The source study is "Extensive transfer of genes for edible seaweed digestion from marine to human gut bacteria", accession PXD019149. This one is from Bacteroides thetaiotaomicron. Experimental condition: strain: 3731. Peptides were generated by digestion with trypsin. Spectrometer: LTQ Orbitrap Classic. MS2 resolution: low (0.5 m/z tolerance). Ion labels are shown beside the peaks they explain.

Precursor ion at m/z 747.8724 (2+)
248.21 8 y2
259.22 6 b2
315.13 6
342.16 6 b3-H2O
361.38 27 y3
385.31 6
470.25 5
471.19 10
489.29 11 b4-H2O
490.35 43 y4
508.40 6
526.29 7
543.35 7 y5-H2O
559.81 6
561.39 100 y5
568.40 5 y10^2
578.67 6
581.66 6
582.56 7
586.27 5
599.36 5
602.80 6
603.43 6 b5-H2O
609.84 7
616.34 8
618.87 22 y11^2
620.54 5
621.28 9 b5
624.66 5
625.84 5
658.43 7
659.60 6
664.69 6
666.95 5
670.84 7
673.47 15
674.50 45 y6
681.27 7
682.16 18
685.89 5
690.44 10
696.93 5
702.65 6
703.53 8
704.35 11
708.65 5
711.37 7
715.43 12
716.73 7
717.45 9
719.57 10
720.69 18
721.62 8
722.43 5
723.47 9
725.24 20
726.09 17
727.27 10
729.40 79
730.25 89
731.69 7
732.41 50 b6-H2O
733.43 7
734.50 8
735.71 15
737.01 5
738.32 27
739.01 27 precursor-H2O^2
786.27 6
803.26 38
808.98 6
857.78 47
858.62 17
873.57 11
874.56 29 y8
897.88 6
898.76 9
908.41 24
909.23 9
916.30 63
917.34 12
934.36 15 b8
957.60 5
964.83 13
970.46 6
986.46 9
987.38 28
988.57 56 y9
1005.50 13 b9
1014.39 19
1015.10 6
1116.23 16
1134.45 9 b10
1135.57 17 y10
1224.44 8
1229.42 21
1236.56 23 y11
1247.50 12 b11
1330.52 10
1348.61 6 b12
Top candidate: EETFNEAIAEITK
Confidence: very high
Chemical formula: C65H103N15O25
Monoisotopic mass: 1493.7250 Da
Mass error: +3.5 ppm
Bond coverage: 10 of 12
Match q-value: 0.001
Measured neutral mass: 1493.730 Da